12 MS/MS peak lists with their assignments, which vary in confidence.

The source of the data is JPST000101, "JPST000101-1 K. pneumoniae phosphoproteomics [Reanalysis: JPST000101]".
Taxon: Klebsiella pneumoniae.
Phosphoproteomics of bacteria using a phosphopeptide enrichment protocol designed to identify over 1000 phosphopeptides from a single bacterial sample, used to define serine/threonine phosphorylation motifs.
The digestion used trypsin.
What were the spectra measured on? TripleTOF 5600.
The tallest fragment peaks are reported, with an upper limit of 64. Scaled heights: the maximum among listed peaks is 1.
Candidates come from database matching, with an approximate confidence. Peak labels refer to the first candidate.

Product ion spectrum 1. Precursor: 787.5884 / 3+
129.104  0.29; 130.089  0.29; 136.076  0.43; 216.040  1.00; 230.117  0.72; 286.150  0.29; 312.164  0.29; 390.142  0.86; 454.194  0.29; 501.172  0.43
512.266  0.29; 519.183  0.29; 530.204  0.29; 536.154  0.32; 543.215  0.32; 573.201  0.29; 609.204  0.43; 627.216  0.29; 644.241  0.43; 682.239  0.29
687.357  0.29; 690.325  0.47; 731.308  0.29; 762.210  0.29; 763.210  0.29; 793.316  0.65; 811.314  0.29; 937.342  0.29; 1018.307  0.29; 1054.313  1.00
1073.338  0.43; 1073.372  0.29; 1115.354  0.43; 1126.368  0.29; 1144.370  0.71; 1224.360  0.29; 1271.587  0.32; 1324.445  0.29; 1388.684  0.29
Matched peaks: {"y1-NH3": 130.089, "immonium Y": 136.076, "immonium Y(ph)": 216.040, "y2": 390.142, "y3-H2O": 501.172, "y3": 519.183, "int. SNKY(ph)": 573.201, "y7²⁺": 609.204, "b5-NH3": 627.216, "b5": 644.241, "y4": 682.239, "y6": 1054.313, "b8": 1073.338, "b9-H2O": 1126.368, "b9": 1144.370}
Putative peptide: ASNKY(ph)GEY(ph)AYY(ph)EYEY(ph)K, 60%; or ASNKY(ph)GEY(ph)AYYEY(ph)EY(ph)K, 25%; or other, 15%

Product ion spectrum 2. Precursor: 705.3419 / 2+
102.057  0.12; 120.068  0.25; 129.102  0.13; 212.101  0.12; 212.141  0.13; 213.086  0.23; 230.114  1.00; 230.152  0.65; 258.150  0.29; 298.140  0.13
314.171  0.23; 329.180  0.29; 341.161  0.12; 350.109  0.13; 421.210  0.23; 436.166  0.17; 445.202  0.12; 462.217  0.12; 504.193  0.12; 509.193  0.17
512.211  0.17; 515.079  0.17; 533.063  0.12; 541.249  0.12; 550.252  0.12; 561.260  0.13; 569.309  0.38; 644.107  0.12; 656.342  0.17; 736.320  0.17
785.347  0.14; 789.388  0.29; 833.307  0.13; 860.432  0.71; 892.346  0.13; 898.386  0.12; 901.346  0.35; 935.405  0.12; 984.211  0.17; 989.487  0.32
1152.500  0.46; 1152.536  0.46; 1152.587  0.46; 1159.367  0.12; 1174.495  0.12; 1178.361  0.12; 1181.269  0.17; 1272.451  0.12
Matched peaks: {"y1-H2O": 129.102, "a2": 230.152, "b2": 258.150, "y3-H2O": 329.180, "b3": 421.210, "y4-NH3": 445.202, "y4": 462.217, "b4": 550.252, "b6": 736.320, "y7": 789.388, "y8": 860.432, "y9": 989.487, "y10": 1152.536}
Putative peptide: (cam)-SLYEADLVDEAK, 60%; or other, 40%

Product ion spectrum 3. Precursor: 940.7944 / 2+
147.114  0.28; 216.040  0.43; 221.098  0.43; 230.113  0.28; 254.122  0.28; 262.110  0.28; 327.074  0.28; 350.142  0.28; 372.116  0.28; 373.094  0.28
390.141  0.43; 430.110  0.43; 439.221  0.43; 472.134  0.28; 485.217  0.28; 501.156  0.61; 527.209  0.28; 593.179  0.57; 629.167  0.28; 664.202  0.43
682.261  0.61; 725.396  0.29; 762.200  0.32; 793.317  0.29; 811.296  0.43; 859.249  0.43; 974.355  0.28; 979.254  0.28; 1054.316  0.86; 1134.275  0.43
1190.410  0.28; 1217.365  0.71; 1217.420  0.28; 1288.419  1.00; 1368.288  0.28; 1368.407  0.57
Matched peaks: {"y1": 147.114, "y3": 439.221, "b5": 664.202, "y4": 682.261, "y5": 811.296, "y11²⁺": 859.249, "y6": 1054.316, "y7": 1217.365, "y8": 1288.419}
Putative peptide: YGEY(ph)AYY(ph)EY(ph)EYK, 35%; or YGEY(ph)AY(ph)YEY(ph)EYK, 30%; or YGEY(ph)AYY(ph)EYEY(ph)K, 20%; or YGEY(ph)AY(ph)YEYEY(ph)K, 10%

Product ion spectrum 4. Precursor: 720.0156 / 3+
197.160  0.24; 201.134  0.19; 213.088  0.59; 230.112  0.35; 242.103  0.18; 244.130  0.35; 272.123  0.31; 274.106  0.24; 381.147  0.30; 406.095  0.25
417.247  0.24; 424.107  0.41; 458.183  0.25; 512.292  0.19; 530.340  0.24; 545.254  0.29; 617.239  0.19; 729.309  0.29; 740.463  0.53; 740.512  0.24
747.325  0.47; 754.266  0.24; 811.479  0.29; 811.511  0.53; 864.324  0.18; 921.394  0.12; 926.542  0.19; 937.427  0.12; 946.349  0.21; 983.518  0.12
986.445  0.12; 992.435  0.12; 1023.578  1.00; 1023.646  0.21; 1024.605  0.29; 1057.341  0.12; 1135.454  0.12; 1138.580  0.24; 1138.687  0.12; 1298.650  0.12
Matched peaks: {"int. DP": 213.088, "a2": 244.130, "b2": 272.123, "int. TGD": 274.106, "y3": 417.247, "y9²⁺": 512.292, "y4": 530.340, "b7-H2O": 729.309, "y6": 740.463, "b7": 747.325, "y7": 811.511, "y8": 926.542, "y9": 1023.578, "b10": 1135.454, "y11": 1298.650}
Putative peptide: (cam)-DVTTGDTLC(cam)DPDAPIILER, 70%; or other, 30%

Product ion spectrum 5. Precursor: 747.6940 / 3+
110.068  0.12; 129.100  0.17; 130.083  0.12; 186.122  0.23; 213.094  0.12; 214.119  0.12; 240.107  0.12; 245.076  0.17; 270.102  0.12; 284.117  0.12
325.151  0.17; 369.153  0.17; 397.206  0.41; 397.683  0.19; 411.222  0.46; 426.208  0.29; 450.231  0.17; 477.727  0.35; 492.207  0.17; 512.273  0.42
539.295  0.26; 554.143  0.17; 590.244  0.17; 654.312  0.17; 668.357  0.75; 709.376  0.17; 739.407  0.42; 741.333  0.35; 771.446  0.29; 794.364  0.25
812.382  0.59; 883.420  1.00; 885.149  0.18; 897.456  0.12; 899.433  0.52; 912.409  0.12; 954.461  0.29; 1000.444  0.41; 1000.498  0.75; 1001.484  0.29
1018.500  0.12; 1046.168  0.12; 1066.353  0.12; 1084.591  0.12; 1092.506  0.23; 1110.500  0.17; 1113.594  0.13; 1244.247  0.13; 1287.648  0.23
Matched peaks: {"a1": 129.100, "int. AAA": 214.119, "y3": 411.222, "y4": 512.273, "b6": 654.312, "y6": 668.357, "y7": 739.407, "b7": 741.333, "b8-H2O": 794.364, "b8": 812.382, "b9": 883.420, "y8": 899.433, "b10": 954.461, "b12-H2O": 1110.500, "y12": 1287.648}
Putative peptide: (cam)-VPDGLDSAAASSITC(cam)AGVTTYK, 35%; or other, 65%

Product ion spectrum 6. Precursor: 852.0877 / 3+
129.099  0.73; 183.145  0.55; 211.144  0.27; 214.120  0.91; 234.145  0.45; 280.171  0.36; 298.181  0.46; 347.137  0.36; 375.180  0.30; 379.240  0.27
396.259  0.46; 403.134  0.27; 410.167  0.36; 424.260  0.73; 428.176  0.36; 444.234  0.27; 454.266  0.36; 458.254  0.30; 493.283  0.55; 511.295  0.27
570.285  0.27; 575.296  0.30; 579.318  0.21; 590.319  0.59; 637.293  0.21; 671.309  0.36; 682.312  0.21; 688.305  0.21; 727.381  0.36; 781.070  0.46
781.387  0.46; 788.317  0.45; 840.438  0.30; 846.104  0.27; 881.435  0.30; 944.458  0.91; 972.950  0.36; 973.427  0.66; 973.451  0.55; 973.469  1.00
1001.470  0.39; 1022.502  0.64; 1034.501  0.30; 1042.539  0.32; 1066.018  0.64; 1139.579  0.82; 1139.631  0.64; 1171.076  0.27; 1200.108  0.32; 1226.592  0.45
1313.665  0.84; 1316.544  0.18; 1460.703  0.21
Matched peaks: {"b2": 214.120, "y2": 234.145, "int. PIS": 298.181, "b4": 424.260, "y4-NH3": 458.254, "b5-H2O": 493.283, "b5": 511.295, "y10²⁺": 570.285, "y5": 590.319, "y6": 727.381, "parent-H2O³⁺": 846.104, "y18²⁺": 944.458, "y19²⁺": 972.950, "y19²⁺ M+1": 973.451, "y20²⁺": 1022.502, "y9": 1042.539, "y21²⁺": 1066.018, "y10": 1139.579, "y23²⁺": 1171.076, "y11": 1226.592, "y12": 1313.665, "y13": 1460.703}
Putative peptide: (cam)-VGPISVGPSGGEFSSPSDLHDQLSK, 40%; or other, 60%

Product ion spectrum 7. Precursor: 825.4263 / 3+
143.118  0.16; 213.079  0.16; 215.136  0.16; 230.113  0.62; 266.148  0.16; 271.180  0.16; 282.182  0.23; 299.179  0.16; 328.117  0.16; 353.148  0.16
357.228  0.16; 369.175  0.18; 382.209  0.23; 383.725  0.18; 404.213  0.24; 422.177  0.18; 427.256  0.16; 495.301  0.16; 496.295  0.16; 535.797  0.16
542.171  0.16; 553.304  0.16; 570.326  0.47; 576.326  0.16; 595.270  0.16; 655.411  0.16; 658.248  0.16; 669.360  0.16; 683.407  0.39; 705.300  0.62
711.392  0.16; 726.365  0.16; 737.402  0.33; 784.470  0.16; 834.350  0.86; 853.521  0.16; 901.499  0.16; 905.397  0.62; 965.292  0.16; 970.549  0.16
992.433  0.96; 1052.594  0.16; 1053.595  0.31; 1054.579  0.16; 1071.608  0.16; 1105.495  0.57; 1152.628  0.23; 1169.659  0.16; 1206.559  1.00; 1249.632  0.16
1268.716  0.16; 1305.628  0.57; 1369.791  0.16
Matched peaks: {"a1": 143.118, "int. QT": 230.113, "a2": 271.180, "b3-H2O": 382.209, "y3": 404.213, "b4-H2O": 495.301, "b5-NH3": 553.304, "b5": 570.326, "y11-NH3²⁺": 595.270, "b6": 683.407, "y6": 705.300, "b7": 784.470, "y7": 834.350, "y8": 905.397, "y9": 992.433, "b10-H2O": 1052.594, "y10": 1105.495, "b11-NH3": 1152.628, "b11": 1169.659, "y11": 1206.559, "b12": 1268.716, "y12": 1305.628, "b13": 1369.791}
Putative peptide: (cam)-LQTLGLTQGTVVTLSAEGEDEQK, 65%; or other, 35%

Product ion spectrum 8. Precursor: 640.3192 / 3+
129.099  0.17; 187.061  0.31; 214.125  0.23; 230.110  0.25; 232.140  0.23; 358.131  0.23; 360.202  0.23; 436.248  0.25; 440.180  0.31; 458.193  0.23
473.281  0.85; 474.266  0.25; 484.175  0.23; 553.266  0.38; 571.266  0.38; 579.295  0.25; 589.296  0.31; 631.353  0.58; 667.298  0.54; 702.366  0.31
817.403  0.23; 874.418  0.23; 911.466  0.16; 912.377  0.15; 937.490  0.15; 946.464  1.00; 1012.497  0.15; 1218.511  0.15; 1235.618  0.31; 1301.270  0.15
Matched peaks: {"y2": 232.140, "y3": 360.202, "b4-H2O": 458.193, "y4": 473.281, "b5-H2O": 571.266, "y6": 631.353, "b6": 702.366, "b7": 817.403, "b8": 874.418, "y9": 946.464, "b10-H2O": 1012.497}
Putative peptide: (cam)-DTTTIIDGVGEESAIQGR, 35%; or other, 65%

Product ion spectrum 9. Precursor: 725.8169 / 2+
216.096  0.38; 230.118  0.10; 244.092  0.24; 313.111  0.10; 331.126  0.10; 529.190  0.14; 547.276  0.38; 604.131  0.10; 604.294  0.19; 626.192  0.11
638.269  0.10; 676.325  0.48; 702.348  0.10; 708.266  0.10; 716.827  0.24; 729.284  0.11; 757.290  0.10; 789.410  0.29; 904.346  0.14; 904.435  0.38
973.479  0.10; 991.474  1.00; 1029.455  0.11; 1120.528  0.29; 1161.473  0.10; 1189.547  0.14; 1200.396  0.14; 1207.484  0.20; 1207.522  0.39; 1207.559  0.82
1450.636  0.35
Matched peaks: {"a2": 216.096, "b2": 244.092, "b3-H2O": 313.111, "b3": 331.126, "b5-H2O": 529.190, "y5": 547.276, "y6": 676.325, "parent-H2O²⁺": 716.827, "b7-H2O": 757.290, "y7": 789.410, "b8": 904.346, "y8": 904.435, "y9": 991.474, "y10": 1120.528, "b11": 1161.473, "y11-H2O": 1189.547, "y11": 1207.559, "parent": 1450.636}
Putative peptide: (cam)-DASESDIEGSLDR, 70%; or other, 30%

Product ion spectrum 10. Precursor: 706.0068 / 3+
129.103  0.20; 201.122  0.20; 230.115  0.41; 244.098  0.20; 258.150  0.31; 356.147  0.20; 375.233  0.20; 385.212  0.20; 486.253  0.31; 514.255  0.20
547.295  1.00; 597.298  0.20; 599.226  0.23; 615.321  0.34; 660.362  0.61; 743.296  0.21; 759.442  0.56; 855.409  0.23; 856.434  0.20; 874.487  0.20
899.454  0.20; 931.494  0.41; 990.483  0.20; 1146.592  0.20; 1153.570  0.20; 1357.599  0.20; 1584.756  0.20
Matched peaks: {"a1": 129.103, "a2": 258.150, "int. PEE": 356.147, "y3": 375.233, "b3": 385.212, "b4": 514.255, "y5": 547.295, "b5-H2O": 597.298, "y6": 660.362, "y7": 759.442, "y8": 874.487, "y9": 931.494, "y11": 1146.592, "b12": 1357.599, "y15-H2O": 1584.756}
Putative peptide: (cam)-VEVETPEENTGDVIGDLSR, 40%; or other, 60%

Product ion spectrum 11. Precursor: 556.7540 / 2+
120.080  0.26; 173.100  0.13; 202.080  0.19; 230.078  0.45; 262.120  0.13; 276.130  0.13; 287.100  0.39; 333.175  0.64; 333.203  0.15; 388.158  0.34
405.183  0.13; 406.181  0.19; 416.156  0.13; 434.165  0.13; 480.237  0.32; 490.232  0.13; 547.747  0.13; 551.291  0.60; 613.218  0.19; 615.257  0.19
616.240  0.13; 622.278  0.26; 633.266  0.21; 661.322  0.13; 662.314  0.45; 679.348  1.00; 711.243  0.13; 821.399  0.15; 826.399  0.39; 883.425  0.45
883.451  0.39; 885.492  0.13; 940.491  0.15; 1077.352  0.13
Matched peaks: {"immonium F": 120.080, "a2": 202.080, "b2": 230.078, "int. GGF": 262.120, "b3": 287.100, "y3": 333.175, "b4-H2O": 416.156, "b4": 434.165, "y4": 480.237, "parent-H2O²⁺": 547.747, "y5": 551.291, "b6-H2O": 615.257, "b6-NH3": 616.240, "b6": 633.266, "y6-H2O": 661.322, "y6-NH3": 662.314, "y6": 679.348, "y7": 826.399, "y8": 883.425}
Putative peptide: (cam)-DGGFQAFADK, 70%; or other, 30%

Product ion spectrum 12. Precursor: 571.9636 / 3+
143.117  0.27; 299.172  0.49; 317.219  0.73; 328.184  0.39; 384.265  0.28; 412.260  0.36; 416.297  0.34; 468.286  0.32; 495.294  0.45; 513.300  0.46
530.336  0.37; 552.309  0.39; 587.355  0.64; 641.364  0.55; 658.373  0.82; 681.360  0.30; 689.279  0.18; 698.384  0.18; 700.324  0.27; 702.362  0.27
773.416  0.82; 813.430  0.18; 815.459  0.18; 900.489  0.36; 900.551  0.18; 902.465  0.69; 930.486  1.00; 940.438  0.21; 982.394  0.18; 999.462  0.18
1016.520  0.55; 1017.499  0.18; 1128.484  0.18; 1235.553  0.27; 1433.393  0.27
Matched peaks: {"a1": 143.117, "b3": 299.172, "y3": 317.219, "a4": 384.265, "b4": 412.260, "b5-H2O": 495.294, "b5": 513.300, "y5": 530.336, "b6-H2O": 552.309, "y6-NH3": 641.364, "b7-NH3": 681.360, "b7": 698.384, "y7": 773.416, "y8": 902.465, "y9-NH3": 999.462, "y9": 1016.520}
Putative peptide: (cam)-LAGLTGQNEDQNVGIK, 75%; or other, 25%